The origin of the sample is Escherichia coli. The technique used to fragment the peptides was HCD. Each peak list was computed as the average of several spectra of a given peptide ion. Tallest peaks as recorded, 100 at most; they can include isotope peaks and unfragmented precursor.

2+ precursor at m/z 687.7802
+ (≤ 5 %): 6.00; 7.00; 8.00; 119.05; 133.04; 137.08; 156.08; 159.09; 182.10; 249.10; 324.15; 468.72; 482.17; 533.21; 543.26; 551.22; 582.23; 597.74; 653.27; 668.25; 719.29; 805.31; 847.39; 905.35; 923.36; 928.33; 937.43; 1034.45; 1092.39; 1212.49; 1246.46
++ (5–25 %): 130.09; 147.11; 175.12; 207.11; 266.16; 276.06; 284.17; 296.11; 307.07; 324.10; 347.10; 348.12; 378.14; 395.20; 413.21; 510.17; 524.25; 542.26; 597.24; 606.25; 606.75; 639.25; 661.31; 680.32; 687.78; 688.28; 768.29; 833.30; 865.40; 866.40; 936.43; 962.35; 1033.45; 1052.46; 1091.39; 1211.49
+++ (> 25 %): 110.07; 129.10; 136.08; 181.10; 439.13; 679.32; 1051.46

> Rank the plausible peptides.
1. YC[+57.0215]DAWHEEHK (near certain, 99%)

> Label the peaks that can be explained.
m/z 147.11: y1
m/z 284.17: y2
m/z 413.21: y3
m/z 542.26: y4
m/z 679.32: y5
m/z 865.40: y6
m/z 936.43: y7
m/z 468.72: y7²⁺
m/z 1051.46: y8
m/z 1211.49: y9
m/z 606.25: y9²⁺
m/z 324.10: b2
m/z 439.13: b3
m/z 510.17: b4
m/z 833.30: b6
m/z 962.35: b7
m/z 1091.39: b8
m/z 129.10: y1-H2O
m/z 130.09: y1-NH3
m/z 266.16: y2-H2O
m/z 395.20: y3-H2O
m/z 524.25: y4-H2O
m/z 661.31: y5-H2O
m/z 847.39: y6-H2O
m/z 1033.45: y8-H2O
m/z 597.24: y9-H2O²⁺
m/z 296.11: a2
m/z 482.17: a4
m/z 805.31: a6
m/z 687.78: precursor²⁺
m/z 276.06: internal C[+57.0215]D
m/z 324.15: internal WH
m/z 347.10: internal C[+57.0215]DA
m/z 533.21: internal HEEH
m/z 582.23: internal WHEE
m/z 110.07: immonium H
m/z 133.04: immonium C(cam)
m/z 136.08: immonium Y
m/z 159.09: immonium W
m/z 137.08: immonium Y+i
m/z 543.26: y4+i
m/z 597.74: y9-H2O²⁺+i
m/z 606.75: y9²⁺+i
m/z 680.32: y5+i
m/z 688.28: precursor²⁺+i
m/z 866.40: y6+i
m/z 937.43: y7+i
m/z 1034.45: y8-H2O+i
m/z 1052.46: y8+i
m/z 1092.39: b8+i
m/z 1212.49: y9+i

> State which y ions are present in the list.
y1, y2, y3, y4, y5, y6, y7, y8 and y9.

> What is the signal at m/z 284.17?
The ion y2 gives the peak at m/z 284.17; it corresponds to the last 2 residues (HK), charge 1+.